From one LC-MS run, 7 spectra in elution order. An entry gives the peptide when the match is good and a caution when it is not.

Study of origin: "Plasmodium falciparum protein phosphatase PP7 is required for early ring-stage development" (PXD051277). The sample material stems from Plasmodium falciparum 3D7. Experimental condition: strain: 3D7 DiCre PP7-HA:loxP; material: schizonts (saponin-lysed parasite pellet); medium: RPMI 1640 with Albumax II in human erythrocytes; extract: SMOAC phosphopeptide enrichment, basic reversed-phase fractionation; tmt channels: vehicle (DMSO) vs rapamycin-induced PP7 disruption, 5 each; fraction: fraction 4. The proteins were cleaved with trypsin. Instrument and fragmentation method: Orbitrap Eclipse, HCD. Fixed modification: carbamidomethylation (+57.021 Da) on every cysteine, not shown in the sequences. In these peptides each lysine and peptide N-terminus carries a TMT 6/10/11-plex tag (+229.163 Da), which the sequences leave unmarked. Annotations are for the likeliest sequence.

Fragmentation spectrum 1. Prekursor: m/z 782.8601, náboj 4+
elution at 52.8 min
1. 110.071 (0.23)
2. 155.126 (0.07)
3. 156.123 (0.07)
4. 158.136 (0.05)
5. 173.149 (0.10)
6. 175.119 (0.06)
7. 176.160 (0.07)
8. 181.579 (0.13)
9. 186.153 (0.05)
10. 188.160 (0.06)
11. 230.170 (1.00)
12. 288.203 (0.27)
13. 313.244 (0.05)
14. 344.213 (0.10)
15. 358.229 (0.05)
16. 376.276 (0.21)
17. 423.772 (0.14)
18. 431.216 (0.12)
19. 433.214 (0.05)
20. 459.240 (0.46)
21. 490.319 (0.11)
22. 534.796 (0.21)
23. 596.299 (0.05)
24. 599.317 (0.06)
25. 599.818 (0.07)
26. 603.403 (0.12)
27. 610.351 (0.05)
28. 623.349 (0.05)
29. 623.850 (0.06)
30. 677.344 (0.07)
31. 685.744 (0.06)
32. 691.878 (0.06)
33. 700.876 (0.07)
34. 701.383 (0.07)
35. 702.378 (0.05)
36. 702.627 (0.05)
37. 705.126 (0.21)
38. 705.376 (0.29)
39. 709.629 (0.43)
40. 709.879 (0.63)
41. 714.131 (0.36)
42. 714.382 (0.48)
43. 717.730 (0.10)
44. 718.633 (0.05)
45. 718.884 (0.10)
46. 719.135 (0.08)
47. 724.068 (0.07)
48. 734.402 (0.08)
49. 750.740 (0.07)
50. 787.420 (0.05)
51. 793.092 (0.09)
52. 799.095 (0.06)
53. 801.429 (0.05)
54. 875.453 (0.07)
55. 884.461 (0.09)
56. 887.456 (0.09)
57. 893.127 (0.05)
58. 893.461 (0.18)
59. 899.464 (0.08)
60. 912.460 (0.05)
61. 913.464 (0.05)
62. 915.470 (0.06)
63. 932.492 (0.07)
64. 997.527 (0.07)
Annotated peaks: {"y1 +K": 376.276, "y2 +N": 490.319, "y3 +L": 603.403, "y5^2 +SR": 423.772, "b1 +N": 344.213, "b2 +D": 459.240, "b3 +H": 596.299, "b5^2 +KD": 534.796, "b6^2 +E": 599.317, "b8-H3PO4^2": 677.344, "internal-DHK": 610.351, "H immonium": 110.071, "whole tag": 230.170, "b6^2+i": 599.818}
ID: NDHKDESS[Phospho]VHS[Phospho]FNS[Phospho]SRLNK, 0.25 or NDHKDESS[Phospho]VHSFNS[Phospho]S[Phospho]RLNK, 0.15 or NDHKDES[Phospho]SVHS[Phospho]FNS[Phospho]SRLNK, 0.15 or NDHKDESS[Phospho]VHS[Phospho]FNSS[Phospho]RLNK, 0.10 or none of these, 0.35

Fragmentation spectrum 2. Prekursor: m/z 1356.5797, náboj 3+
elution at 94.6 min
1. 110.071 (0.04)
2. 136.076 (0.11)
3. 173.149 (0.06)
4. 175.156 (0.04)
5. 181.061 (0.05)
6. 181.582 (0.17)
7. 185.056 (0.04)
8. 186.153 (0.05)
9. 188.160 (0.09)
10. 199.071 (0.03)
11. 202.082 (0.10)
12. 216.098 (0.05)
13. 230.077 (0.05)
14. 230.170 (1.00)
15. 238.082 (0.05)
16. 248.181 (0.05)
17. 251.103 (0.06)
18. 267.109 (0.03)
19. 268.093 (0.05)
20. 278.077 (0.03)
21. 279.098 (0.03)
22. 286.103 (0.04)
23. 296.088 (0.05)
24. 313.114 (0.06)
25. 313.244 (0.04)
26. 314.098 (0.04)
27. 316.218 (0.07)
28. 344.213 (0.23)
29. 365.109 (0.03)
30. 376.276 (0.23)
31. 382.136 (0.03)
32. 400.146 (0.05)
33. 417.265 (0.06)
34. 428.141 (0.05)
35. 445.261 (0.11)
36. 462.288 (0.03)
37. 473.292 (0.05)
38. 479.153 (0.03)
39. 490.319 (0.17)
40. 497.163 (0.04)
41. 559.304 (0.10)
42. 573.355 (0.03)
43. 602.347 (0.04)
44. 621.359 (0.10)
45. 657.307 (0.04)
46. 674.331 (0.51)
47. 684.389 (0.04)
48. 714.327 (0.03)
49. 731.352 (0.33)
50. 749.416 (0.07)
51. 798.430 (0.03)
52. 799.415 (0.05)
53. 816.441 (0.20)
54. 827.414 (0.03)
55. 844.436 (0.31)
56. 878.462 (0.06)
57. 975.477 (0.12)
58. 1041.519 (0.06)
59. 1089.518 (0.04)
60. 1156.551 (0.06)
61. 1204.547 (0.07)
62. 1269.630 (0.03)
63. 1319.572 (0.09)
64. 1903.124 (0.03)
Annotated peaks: {"y1 +K": 376.276, "y2 +N": 490.319, "y3 +M": 621.359, "y4 +Q": 749.416, "y5 +E": 878.462, "y6 +Y": 1041.519, "y7 +D": 1156.551, "y8 +I": 1269.630, "b1 +N": 344.213, "b2 +T": 445.261, "b3 +N": 559.304, "b4 +D": 674.331, "b5 +G": 731.352, "b6 +L": 844.436, "b7 +M": 975.477, "b8 +N": 1089.518, "b9 +D": 1204.547, "b10 +D": 1319.572, "y2-NH3": 473.292, "b4-NH3": 657.307, "b5-NH3": 714.327, "b6-NH3": 827.414, "a1": 316.218, "a2": 417.265, "a6": 816.441, "internal-NS": 202.082, "internal-TN": 216.098, "internal-ND": 230.077, "internal-DY-CO": 251.103, "internal-DY": 279.098, "Y immonium": 136.076, "whole tag": 230.170}
ID: NTNDGLMNDDM[Oxidation]NSQY[Phospho]DSENSNLIDYEQMNK selected as M+1, 0.30 or NTNDGLMNDDM[Oxidation]NSQYDSENS[Phospho]NLIDYEQMNK selected as M+1, 0.25 or NTNDGLMNDDM[Oxidation]NSQYDS[Phospho]ENSNLIDYEQMNK selected as M+1, 0.20 or NTNDGLMNDDM[Oxidation]NS[Phospho]QYDSENSNLIDYEQMNK selected as M+1, 0.20

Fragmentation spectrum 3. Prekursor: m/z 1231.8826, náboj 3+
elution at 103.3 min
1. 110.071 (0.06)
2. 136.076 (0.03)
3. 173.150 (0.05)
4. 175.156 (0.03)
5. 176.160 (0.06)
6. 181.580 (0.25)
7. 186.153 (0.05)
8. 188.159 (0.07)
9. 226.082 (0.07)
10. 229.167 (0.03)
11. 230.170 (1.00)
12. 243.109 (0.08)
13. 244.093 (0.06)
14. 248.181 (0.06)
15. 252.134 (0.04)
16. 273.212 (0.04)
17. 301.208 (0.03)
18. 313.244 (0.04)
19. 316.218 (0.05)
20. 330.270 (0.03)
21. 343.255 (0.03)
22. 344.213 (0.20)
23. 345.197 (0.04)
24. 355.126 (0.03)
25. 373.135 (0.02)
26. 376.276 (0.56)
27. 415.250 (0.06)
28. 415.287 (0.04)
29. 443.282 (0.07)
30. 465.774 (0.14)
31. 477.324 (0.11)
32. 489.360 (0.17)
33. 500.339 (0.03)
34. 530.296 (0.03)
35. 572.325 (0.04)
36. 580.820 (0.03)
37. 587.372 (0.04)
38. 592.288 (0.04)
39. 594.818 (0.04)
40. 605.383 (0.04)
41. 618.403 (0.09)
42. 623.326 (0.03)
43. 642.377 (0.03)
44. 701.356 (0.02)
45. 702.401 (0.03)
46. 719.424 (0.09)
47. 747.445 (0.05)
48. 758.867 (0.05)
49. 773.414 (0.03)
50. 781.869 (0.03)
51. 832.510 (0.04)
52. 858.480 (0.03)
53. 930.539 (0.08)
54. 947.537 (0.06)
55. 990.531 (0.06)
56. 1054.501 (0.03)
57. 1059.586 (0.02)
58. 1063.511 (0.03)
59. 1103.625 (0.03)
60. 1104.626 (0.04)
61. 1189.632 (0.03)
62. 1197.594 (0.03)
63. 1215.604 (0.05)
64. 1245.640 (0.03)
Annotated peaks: {"y1 +K": 376.276, "y2 +T": 477.324, "y3 +Q": 605.383, "y4 +N": 719.424, "y5 +I": 832.510, "y6 +D": 947.537, "y8 +GV": 1103.625, "b1 +N": 344.213, "b4 +KND": 930.539, "b4^2": 465.774, "b5 +E": 1059.586, "b5^2": 530.296, "b6^2 +E": 594.818, "b7 +G": 1245.640, "b7^2": 623.326, "y3-H2O": 587.372, "y4-NH3": 702.401, "b9-H3PO4^2": 701.356, "a1": 316.218, "whole tag": 230.170, "y8+i": 1104.626}
ID: NKNDEEGSS[Phospho]CLS[Phospho]S[Phospho]LQNEGVDINQTK, 0.40 or NKNDEEGS[Phospho]SCLS[Phospho]S[Phospho]LQNEGVDINQTK, 0.35 or NKNDEEGS[Phospho]S[Phospho]CLS[Phospho]SLQNEGVDINQTK, 0.05 or NKNDEEGS[Phospho]S[Phospho]CLSS[Phospho]LQNEGVDINQTK, 0.05

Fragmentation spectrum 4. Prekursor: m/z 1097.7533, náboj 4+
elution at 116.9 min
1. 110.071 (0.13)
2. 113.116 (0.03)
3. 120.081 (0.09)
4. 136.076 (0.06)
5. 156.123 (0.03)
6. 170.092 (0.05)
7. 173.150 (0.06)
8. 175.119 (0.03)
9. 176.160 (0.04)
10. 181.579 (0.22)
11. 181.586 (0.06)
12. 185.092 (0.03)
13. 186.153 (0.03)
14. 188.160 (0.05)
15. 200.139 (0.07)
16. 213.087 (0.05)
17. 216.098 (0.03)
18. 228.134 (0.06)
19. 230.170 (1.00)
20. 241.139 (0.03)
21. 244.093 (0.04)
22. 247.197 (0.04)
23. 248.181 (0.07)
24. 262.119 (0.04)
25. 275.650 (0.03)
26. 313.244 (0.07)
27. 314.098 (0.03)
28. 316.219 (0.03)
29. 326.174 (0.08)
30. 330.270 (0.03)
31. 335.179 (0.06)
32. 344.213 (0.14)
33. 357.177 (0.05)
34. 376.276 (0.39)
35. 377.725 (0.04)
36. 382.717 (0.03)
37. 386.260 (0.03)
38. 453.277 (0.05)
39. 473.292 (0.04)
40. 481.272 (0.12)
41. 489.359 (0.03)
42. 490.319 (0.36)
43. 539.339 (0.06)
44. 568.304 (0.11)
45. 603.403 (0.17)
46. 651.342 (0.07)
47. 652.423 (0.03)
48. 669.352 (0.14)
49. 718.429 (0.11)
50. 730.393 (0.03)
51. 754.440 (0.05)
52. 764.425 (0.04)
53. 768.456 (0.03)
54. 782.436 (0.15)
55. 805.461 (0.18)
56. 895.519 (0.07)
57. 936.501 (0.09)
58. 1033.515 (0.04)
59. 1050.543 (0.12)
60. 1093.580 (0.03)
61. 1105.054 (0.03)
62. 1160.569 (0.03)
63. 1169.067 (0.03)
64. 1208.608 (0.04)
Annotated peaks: {"y1 +K": 376.276, "y2 +N": 490.319, "y3 +I": 603.403, "y4 +D": 718.429, "y5 +S": 805.461, "y6 +M": 936.501, "y7 +N": 1050.543, "b1 +N": 344.213, "b2 +H": 481.272, "b2^2": 241.139, "b3 +S": 568.304, "b4 +T": 669.352, "b4^2": 335.179, "b5 +I": 782.436, "b6 +L": 895.519, "y2-NH3": 473.292, "y7-NH3": 1033.515, "b3-H2O^2": 275.650, "b4-H2O": 651.342, "b4-H2O^2": 326.174, "b5-H2O": 764.425, "b5-H2O^2": 382.717, "b8-H3PO4": 1093.580, "b9-H3PO4": 1208.608, "a1": 316.219, "a2": 453.277, "a5": 754.440, "internal-IN-CO": 200.139, "internal-NT": 216.098, "internal-IN": 228.134, "internal-NE": 244.093, "internal-FN": 262.119, "H immonium": 110.071, "F immonium": 120.081, "whole tag": 230.170}
ID: NHSTILT[Phospho]DDNTS[Phospho]DDKGAELFNEDSVNMSDINK selected as M+1, 0.30 or NHSTILT[Phospho]DDNT[Phospho]SDDKGAELFNEDSVNMSDINK selected as M+1, 0.25 or NHSTILT[Phospho]DDNTSDDKGAELFNEDS[Phospho]VNMSDINK selected as M+1, 0.20 or none of these, 0.25

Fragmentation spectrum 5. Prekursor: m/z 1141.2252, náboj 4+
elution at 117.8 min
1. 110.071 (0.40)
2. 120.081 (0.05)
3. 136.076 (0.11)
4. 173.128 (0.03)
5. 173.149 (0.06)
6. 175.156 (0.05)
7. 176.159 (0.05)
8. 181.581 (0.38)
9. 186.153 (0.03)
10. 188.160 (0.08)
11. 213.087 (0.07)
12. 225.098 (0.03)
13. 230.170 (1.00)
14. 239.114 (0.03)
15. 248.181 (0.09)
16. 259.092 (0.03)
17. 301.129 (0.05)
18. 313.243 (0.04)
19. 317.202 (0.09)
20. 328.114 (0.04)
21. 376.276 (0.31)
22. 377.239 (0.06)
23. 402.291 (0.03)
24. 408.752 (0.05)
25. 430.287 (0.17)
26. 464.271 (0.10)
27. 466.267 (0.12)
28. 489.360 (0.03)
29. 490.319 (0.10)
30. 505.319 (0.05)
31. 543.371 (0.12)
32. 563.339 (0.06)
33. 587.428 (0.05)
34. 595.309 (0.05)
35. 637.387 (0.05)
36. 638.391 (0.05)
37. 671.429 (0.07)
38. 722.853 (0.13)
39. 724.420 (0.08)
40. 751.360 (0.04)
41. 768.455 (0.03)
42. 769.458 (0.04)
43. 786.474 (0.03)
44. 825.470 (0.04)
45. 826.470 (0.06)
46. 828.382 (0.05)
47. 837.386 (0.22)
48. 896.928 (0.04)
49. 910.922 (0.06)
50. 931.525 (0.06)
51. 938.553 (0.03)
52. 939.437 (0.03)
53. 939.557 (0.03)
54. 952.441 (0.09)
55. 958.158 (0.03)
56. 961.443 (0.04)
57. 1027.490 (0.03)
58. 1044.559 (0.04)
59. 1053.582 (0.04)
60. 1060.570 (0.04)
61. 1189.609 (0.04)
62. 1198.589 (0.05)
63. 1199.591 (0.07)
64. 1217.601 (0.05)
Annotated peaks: {"y1 +K": 376.276, "y2 +N": 490.319, "y3 +F": 637.387, "y4 +S": 724.420, "y5 +T": 825.470, "y6 +I": 938.553, "y7 +D": 1053.582, "b1 +S": 317.202, "b2 +L": 430.287, "b3 +I": 543.371, "b4 +Q": 671.429, "b9-H3PO4": 1198.589, "a2": 402.291, "H immonium": 110.071, "F immonium": 120.081, "Y immonium": 136.076, "whole tag": 230.170, "y6+i": 939.557, "b9-H3PO4+i": 1199.591}
ID: SLIQNS[Phospho]NDDIYHSS[Phospho]DNFDETHS[Phospho]YNNEDITSFNK, 0.10 or SLIQNS[Phospho]NDDIYHS[Phospho]SDNFDETHS[Phospho]YNNEDITSFNK, 0.10 or SLIQNS[Phospho]NDDIYHS[Phospho]S[Phospho]DNFDETHSYNNEDITSFNK, 0.05 or SLIQNS[Phospho]NDDIY[Phospho]HSSDNFDETHS[Phospho]YNNEDITSFNK, 0.05 or none of these, 0.70

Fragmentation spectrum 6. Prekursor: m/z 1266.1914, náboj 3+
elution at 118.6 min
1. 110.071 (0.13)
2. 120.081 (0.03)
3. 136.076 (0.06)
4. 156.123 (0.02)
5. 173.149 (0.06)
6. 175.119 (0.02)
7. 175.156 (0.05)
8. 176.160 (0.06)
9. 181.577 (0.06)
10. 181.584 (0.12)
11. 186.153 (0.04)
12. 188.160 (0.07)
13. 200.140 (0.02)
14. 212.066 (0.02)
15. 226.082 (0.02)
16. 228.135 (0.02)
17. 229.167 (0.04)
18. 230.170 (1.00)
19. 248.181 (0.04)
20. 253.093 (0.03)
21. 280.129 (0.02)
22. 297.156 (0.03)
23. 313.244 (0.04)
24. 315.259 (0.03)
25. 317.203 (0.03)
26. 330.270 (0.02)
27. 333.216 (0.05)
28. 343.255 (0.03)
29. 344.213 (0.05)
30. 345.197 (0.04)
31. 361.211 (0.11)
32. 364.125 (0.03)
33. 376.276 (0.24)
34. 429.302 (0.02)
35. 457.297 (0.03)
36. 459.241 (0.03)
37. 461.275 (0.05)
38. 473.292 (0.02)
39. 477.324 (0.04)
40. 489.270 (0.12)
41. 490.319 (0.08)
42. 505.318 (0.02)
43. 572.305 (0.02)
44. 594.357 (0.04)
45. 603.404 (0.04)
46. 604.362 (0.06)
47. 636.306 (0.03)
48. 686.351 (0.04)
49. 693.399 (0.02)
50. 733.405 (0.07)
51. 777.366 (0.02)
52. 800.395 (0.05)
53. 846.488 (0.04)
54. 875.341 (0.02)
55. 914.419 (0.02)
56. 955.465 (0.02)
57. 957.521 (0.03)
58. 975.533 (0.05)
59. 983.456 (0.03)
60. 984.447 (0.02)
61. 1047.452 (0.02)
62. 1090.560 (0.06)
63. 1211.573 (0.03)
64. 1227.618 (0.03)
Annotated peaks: {"y1 +K": 376.276, "y2 +N": 490.319, "y3 +N": 604.362, "y4 +E": 733.405, "y5 +L": 846.488, "y6 +E": 975.533, "y7 +D": 1090.560, "y8 +H": 1227.618, "b1 +M": 361.211, "b2 +Q": 489.270, "b3 +M[Oxidation]": 636.306, "y2-NH3": 473.292, "y6-H2O": 957.521, "y14-H3PO4^2": 984.447, "b3-CH4SO": 572.305, "b4-CH4SO": 686.351, "b5-CH4SO": 800.395, "b7-H3PO4": 1047.452, "a1": 333.216, "a2": 461.275, "H immonium": 110.071, "Y immonium": 136.076, "whole tag": 230.170}
ID: MQM[Oxidation]NNS[Phospho]NIDMNLS[Phospho]NIS[Phospho]YNHDELENNK, 0.40 or MQM[Oxidation]NNS[Phospho]NIDMNLS[Phospho]NISY[Phospho]NHDELENNK, 0.25 or MQM[Oxidation]NNS[Phospho]NIDMNLSNIS[Phospho]Y[Phospho]NHDELENNK, 0.25

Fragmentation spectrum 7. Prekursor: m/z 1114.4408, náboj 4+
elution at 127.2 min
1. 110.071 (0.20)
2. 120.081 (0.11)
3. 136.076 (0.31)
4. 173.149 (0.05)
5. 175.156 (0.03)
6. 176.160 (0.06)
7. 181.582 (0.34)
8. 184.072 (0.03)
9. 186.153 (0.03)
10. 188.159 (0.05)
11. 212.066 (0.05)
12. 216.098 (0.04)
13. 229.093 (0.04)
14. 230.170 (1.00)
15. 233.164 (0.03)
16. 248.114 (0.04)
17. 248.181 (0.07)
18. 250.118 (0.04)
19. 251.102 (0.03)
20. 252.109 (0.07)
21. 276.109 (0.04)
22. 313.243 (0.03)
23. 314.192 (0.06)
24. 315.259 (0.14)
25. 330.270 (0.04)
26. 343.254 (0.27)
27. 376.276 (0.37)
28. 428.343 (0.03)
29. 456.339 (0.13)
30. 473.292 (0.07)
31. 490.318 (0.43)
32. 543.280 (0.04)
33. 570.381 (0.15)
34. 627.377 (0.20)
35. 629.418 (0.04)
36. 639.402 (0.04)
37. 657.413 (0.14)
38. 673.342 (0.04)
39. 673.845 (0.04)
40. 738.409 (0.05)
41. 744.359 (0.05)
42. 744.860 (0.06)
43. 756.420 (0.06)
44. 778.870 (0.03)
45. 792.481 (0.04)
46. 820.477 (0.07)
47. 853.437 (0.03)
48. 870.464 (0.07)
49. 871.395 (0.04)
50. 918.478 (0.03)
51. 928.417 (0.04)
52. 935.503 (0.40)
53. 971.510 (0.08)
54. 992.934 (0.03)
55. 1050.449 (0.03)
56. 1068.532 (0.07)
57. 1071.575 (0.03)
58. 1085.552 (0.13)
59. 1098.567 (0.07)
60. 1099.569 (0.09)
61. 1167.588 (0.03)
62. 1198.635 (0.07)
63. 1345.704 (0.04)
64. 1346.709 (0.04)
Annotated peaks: {"y1 +K": 376.276, "y2 +N": 490.318, "y3 +H": 627.377, "y3^2": 314.192, "y4 +E": 756.420, "y5 +N": 870.464, "y6 +T": 971.510, "y7 +N": 1085.552, "y7^2": 543.280, "y8 +I": 1198.635, "y9 +F": 1345.704, "b1 +I": 343.254, "b2 +I": 456.339, "b3 +N": 570.381, "b4 +S": 657.413, "b5 +Y": 820.477, "b6 +D": 935.503, "b7 +Y": 1098.567, "y2-NH3": 473.292, "y4-H2O": 738.409, "y5-NH3": 853.437, "y7-NH3": 1068.532, "b4-H2O": 639.402, "b6-NH3": 918.478, "b8-H3PO4": 1167.588, "a1": 315.259, "a2": 428.343, "a4": 629.418, "a5": 792.481, "internal-NT": 216.098, "internal-NN": 229.093, "internal-SY": 251.102, "internal-HN": 252.109, "H immonium": 110.071, "F immonium": 120.081, "Y immonium": 136.076, "whole tag": 230.170, "b7+i": 1099.569, "y9+i": 1346.709}
ID: IINSYDYS[Phospho]S[Phospho]HNS[Phospho]S[Phospho]DNEDNNNNYFINTNEHNK, 0.45 or IINSYDYS[Phospho]S[Phospho]HNS[Phospho]SDNEDNNNNY[Phospho]FINTNEHNK, 0.15 or IINSYDYS[Phospho]S[Phospho]HNSS[Phospho]DNEDNNNNY[Phospho]FINTNEHNK, 0.15 or IINSYDYS[Phospho]SHNS[Phospho]S[Phospho]DNEDNNNNY[Phospho]FINTNEHNK, 0.10 or none of these, 0.15